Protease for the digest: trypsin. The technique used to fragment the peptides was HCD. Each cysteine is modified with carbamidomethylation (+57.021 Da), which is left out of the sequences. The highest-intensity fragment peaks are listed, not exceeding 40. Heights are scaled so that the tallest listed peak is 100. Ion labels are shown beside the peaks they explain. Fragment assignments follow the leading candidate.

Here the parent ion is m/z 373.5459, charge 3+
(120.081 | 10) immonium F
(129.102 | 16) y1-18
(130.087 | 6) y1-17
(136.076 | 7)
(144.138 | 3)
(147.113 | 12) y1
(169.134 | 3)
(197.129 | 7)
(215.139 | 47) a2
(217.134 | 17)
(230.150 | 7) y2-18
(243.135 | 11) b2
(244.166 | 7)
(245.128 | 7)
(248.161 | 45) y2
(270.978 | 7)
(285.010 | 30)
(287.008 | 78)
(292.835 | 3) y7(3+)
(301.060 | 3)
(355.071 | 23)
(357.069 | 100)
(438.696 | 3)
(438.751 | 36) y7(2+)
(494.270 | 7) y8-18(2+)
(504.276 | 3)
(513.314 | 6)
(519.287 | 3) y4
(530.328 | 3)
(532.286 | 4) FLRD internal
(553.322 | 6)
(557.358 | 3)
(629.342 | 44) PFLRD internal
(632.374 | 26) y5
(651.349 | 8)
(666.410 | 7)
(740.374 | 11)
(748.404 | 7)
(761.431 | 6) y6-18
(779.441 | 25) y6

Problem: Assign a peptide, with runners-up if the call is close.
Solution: LEPFLRDTK, almost certain, 99%